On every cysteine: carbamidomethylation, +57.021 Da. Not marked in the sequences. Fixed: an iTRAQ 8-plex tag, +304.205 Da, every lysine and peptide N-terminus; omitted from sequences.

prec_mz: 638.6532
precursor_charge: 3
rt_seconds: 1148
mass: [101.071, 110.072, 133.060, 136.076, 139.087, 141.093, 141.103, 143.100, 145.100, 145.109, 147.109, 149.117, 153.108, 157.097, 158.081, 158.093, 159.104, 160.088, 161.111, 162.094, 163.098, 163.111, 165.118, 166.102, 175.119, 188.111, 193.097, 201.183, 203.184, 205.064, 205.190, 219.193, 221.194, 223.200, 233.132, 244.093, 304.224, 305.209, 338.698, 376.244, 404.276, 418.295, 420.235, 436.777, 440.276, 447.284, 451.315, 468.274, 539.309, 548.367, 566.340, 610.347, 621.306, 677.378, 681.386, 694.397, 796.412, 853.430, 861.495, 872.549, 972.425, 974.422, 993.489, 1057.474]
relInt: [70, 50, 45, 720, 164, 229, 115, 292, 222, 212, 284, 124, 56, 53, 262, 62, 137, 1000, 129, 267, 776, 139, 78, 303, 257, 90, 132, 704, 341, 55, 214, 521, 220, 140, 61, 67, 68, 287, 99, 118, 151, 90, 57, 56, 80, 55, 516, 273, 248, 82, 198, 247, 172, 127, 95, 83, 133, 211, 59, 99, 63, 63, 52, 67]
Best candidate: YAAAN(deam)GM(ox)GYQDK (firm)
Mods: deamidation on N5 and oxidation on M7; Precursor mass error: -3.8 ppm; Intensity explained: 29%; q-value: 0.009; Neutral mass: 1912.938 Da; Order taken from the database: M7-G8
Fragment matches:
y1 451.315
y2 566.340
y3 694.397
b1 468.274
b2 539.309
b3 610.347
b4 681.386
b5 796.412
b6 853.430
b8 1057.474
y3-17 677.378
y3-18^2+ 338.698
y4-18^2+ 420.235
b8-64 993.489
a1 440.276
AN(deam)G internal 244.093
imm Q 101.071
imm Y 136.076
tag ion 305.209

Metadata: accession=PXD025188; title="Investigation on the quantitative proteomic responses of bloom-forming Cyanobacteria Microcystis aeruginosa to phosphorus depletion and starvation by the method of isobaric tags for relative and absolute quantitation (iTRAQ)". Taxon: Microcystis aeruginosa. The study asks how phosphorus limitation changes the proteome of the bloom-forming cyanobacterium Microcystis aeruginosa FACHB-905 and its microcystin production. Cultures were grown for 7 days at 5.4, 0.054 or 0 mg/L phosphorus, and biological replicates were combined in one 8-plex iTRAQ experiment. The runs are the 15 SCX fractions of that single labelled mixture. Experimental condition: strain: FACHB-905; material: cells; medium: BG-11 with varied phosphorus; time: 7 days; mixed conditions: phosphorus 5.4 mg/L (2 replicates), 0.054 mg/L (3 replicates), 0 mg/L (3 replicates); fraction: SCX fraction 7. The digest was prepared with trypsin. The peptide ions were fragmented by HCD; the mass spectrometer was Q Exactive HF.